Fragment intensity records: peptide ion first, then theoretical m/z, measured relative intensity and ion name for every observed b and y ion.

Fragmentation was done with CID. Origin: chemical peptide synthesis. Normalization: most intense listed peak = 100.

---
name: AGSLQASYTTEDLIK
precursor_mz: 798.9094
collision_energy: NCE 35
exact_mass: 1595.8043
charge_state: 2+
data:
  260.197: 2  # y2
  329.182: 6  # b4
  373.281: 4  # y3
  410.227: 1  # y7²⁺
  457.241: 12  # b5
  488.308: 12  # y4
  528.278: 15  # b6
  535.274: 1  # y9²⁺
  615.310: 9  # b7
  617.350: 12  # y5
  634.822: 6  # y11²⁺
  691.364: 11  # y12²⁺
  718.398: 25  # y6
  734.880: 3  # y13²⁺
  763.391: 4  # y14²⁺
  778.373: 10  # b8
  819.446: 49  # y7
  879.421: 6  # b9
  980.468: 2  # b10
  982.509: 54  # y8
  1069.541: 100  # y9
  1109.511: 4  # b11
  1140.578: 90  # y10
  1224.538: 6  # b12
  1268.637: 34  # y11
  1337.622: 8  # b13
  1381.721: 1  # y12
  1450.706: 7  # b14
  1468.753: 1  # y13
  1525.774: 1  # y14

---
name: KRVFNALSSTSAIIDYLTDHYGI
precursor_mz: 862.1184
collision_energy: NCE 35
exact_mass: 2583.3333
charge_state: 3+
data:
  245.126: 5  # y4²⁺
  266.174: 2  # b4²⁺
  285.203: 6  # b2
  323.195: 1  # b5²⁺
  352.187: 6  # y3
  353.164: 3  # y6²⁺
  384.272: 5  # b3
  415.256: 3  # b7²⁺
  489.246: 12  # y4
  491.237: 7  # y8²⁺
  502.288: 2  # b9²⁺
  531.340: 10  # b4
  548.751: 5  # y9²⁺
  552.812: 10  # b10²⁺
  596.328: 14  # b11²⁺
  604.273: 15  # y5
  605.293: 4  # y10²⁺
  631.846: 23  # b12²⁺
  645.383: 10  # b5
  661.835: 12  # y11²⁺
  688.388: 72  # b13²⁺
  697.354: 14  # y12²⁺
  705.320: 35  # y6
  716.420: 19  # b6
  740.870: 25  # y13²⁺
  744.930: 100  # b14²⁺
  791.393: 16  # y14²⁺
  802.444: 53  # b15²⁺
  818.404: 81  # y7
  829.504: 31  # b7
  834.909: 30  # y15²⁺
  883.975: 14  # b16²⁺
  916.536: 8  # b8
  934.967: 8  # y17²⁺
  940.517: 76  # b17²⁺
  970.486: 6  # y18²⁺
  981.468: 31  # y8
  991.041: 28  # b18²⁺
  1003.568: 12  # b9
  1027.507: 19  # y19²⁺
  1048.555: 27  # b19²⁺
  1096.495: 58  # y9
  1101.042: 17  # y20²⁺
  1104.616: 12  # b10
  1117.084: 44  # b20²⁺
  1150.576: 4  # y21²⁺
  1191.648: 10  # b11
  1209.579: 38  # y10
  1227.127: 18  # b22²⁺
  1228.626: 28  # y22²⁺
  1262.685: 17  # b12
  1322.663: 16  # y11
  1375.769: 2  # b13
  1393.700: 8  # y12
  1480.732: 11  # y13
  1581.780: 1  # y14

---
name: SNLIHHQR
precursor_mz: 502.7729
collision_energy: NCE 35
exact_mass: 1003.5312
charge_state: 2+
data:
  175.119: 15  # y1
  202.082: 42  # b2
  283.158: 1  # b5²⁺
  289.151: 11  # y4²⁺
  303.178: 31  # y2
  315.166: 48  # b3
  345.693: 10  # y5²⁺
  402.235: 20  # y6²⁺
  415.717: 1  # b7²⁺
  428.250: 7  # b4
  440.236: 55  # y3
  459.257: 20  # y7²⁺
  565.309: 19  # b5
  577.295: 100  # y4
  690.379: 37  # y5
  702.368: 18  # b6
  830.427: 17  # b7
  917.506: 1  # y7